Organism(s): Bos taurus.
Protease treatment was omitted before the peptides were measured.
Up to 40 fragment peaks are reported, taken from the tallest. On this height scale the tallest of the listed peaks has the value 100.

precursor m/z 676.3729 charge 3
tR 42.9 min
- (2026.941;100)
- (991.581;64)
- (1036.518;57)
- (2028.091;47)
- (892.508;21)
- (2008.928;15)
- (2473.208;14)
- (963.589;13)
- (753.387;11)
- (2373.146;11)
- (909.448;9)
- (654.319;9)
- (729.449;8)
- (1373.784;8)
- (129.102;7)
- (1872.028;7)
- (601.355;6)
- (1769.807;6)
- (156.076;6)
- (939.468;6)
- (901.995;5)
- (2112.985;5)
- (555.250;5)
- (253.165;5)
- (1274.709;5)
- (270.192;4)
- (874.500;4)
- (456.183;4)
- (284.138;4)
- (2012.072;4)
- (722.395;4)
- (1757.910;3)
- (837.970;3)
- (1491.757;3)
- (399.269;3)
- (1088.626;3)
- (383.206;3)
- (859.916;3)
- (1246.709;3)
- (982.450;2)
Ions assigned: 991.581 b8 | 1036.518 y9 | 892.508 b7 | 963.589 a8 | 753.387 y7 | 654.319 y6 | 729.449 b6 | 1373.784 b11 | 1872.028 b16 | 601.355 b5 | 156.076 y1 | 939.468 y8 | 555.250 y5 | 253.165 b2-17 | 1274.709 b10 | 270.192 b2 | 874.500 b7-18 | 456.183 y4 | 284.138 internal-PW | 722.395 internal-PPHKYV | 1757.910 y15 | 1088.626 b9 | 383.206 internal-VPW | 1246.709 a10
Putative IDs:
- LRPPHKYVPWVVVNGEH (confident)
Modified residues: none
Molecular formula: C96H143N27O22
Monoisotopic mass: 2026.0901 Da
Share of listed intensity explained: 52%
Bonds covered: 11 of 16
Source protein: Gamma-interferon-inducible lysosomal thiol reductase (IFI30, A6QPN6)
Species: Bos taurus
Precursor neutral mass: 2026.097 Da
Order taken from the database: L1-R2, P3-H5, N14-E16